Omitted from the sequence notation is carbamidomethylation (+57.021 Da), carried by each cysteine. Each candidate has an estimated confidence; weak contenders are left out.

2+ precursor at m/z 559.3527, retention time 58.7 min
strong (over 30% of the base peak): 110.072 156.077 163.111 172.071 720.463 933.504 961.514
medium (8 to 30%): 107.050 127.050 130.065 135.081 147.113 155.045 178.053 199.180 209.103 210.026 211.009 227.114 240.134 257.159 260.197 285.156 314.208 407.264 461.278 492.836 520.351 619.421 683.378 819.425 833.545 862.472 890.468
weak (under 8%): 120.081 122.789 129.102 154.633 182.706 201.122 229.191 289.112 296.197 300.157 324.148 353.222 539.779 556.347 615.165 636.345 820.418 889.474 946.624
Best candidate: GNIITVLFIK, 0.99
Elemental formula: C54H92N12O13
Error: +0.1 ppm
Cleavages seen: 8 of 9
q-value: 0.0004
Neutral mass: 1116.691 Da
Assigned peaks: {"172.071": "b2", "720.463": "y6", "285.156": "b3", "833.545": "y7", "314.208": "internal-ITV", "407.264": "y3", "147.113": "y1", "155.045": "b2-NH3", "461.278": "internal-TVLF", "260.197": "y2", "619.421": "y5", "257.159": "a3", "520.351": "y4", "129.102": "y1-H2O", "120.081": "imm. F", "296.197": "internal-ITV-H2O", "946.624": "y8"}

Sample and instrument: Proteolytic enzyme: trypsin. Instrument = Q Exactive; fragmentation = HCD.